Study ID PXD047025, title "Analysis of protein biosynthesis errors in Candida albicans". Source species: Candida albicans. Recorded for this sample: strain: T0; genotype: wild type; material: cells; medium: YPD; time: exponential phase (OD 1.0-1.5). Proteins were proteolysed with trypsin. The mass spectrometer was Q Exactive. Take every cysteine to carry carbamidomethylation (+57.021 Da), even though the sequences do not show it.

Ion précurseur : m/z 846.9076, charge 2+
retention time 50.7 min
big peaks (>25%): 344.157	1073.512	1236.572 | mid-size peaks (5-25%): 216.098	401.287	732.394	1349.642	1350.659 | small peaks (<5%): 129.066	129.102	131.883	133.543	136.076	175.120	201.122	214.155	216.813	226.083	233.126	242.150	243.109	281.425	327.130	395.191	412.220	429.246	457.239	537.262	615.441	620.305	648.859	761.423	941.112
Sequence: TNQIYPEDESDLLR
Conf.: 0.99
Modifications: none
Monoisotopic mass: 1691.8002 Da
Precursor error: +0.2 ppm
Intensity explained: 84%
Taxon: Candida albicans
Residues the ladder does not order: T1-N2, P6-D8, E9-D11
What each peak is: imm(Y) = 136.08, y1 = 175.12, internal-QI-CO = 214.16, b2 = 216.10, internal-QI = 242.15, internal-NQ = 243.11, b3-NH3 = 327.13, b3 = 344.16, y3 = 401.29, a4 = 429.25, b4 = 457.24, y9++ = 537.26, b5 = 620.31, y6 = 732.39, y9 = 1073.51, y10 = 1236.57, y11 = 1349.64